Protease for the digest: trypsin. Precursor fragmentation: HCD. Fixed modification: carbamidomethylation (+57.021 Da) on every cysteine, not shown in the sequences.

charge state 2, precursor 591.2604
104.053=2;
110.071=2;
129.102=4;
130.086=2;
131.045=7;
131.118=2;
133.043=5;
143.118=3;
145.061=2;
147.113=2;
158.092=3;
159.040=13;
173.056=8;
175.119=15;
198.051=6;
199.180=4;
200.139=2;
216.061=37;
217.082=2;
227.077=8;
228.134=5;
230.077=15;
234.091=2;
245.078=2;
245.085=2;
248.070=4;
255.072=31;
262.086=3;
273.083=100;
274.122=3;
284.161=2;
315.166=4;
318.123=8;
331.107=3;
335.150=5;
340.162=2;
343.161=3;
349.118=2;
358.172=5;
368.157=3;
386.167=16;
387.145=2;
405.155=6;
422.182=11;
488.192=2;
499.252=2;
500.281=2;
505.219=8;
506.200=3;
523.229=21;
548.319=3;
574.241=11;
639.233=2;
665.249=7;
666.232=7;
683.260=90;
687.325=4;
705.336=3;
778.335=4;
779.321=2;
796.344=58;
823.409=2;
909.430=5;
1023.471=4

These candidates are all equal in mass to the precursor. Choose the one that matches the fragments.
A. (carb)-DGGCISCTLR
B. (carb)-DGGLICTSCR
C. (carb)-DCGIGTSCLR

The answer is B. b and y ions matched: 6 for A, 13 for B and 3 for C.

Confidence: near certain
Marked peaks: 175.119 -> y1, 335.150 -> y2, 422.182 -> y3, 523.229 -> y4, 683.260 -> y5, 796.344 -> y6, 909.430 -> y7, 1023.471 -> y9, 159.040 -> b1, 216.061 -> b2, 273.083 -> b3, 386.167 -> b4, 499.252 -> b5, 158.092 -> y1-NH3, 318.123 -> y2-NH3, 405.155 -> y3-NH3, 505.219 -> y4-H2O, 506.200 -> y4-NH3, 665.249 -> y5-H2O, 666.232 -> y5-NH3, 778.335 -> y6-H2O, 779.321 -> y6-NH3, 198.051 -> b2-H2O, 255.072 -> b3-H2O, 368.157 -> b4-H2O, 131.045 -> a1, 245.085 -> a3, 358.172 -> a4, 228.134 -> internal GGL, 234.091 -> internal CT-CO, 248.070 -> internal SC, 262.086 -> internal CT, 274.122 -> internal IC, 331.107 -> internal CTS-H2O, 349.118 -> internal CTS, 133.043 -> imm(C(cam))